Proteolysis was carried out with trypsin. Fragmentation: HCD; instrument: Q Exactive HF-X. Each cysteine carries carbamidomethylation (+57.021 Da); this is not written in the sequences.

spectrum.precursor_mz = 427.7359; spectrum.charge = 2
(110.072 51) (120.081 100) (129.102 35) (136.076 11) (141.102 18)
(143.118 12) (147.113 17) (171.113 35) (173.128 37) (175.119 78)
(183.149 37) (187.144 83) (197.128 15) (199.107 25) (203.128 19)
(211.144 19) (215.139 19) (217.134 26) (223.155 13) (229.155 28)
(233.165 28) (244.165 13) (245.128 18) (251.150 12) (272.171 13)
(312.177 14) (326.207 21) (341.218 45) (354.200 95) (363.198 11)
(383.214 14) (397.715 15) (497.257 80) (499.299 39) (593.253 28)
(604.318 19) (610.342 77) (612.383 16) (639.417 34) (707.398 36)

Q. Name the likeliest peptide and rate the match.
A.
1. FPLNAHR: 99%

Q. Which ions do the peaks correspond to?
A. Imm-H = 110.072 | Imm-F = 120.081 | y1 = 175.119 | internal PL-CO = 183.149 | internal PL = 211.144 | a2 = 217.134 | b2 = 245.128 | y2 = 312.177 | y6^2+ = 354.200 | y3 = 383.214 | y4 = 497.257 | y5 = 610.342 | y6 = 707.398

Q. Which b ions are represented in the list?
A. b2.

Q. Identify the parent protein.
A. 26S proteasome regulatory complex, subunit RPN3/PSMD3 (A0A0F7SJM0), residues 491 to 497.